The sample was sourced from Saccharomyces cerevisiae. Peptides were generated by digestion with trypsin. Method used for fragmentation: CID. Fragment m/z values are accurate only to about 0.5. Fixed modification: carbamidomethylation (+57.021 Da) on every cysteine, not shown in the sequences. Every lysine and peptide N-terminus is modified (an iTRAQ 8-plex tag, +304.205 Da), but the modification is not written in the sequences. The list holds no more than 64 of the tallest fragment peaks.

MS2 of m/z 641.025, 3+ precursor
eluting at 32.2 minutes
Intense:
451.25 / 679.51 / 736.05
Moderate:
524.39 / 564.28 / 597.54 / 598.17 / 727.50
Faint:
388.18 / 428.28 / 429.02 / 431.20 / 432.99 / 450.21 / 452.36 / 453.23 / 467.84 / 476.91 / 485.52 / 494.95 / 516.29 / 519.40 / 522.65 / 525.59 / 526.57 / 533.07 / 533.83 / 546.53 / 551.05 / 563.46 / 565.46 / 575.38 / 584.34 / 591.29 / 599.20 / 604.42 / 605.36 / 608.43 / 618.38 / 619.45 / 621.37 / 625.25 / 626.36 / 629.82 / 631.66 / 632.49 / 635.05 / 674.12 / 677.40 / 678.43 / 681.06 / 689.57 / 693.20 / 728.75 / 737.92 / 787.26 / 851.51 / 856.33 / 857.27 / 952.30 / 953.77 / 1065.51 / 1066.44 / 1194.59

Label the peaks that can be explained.
736.05 = b10²⁺ | 679.51 = b9²⁺ | 451.25 = y1 | 564.28 = y2 | 598.17 = b8²⁺ | 524.39 = b7-H2O²⁺ | 727.50 = y3 | 452.36 = y1 isotope | 856.33 = y4 | 429.02 = y4²⁺ | 565.46 = y2 isotope | 635.05 = p-H2O³⁺

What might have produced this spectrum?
{"GSIECTIEYLK": "99%"}

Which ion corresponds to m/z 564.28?
Identity of m/z 564.28: y2 - the last 2 residues (LK), charge 1+.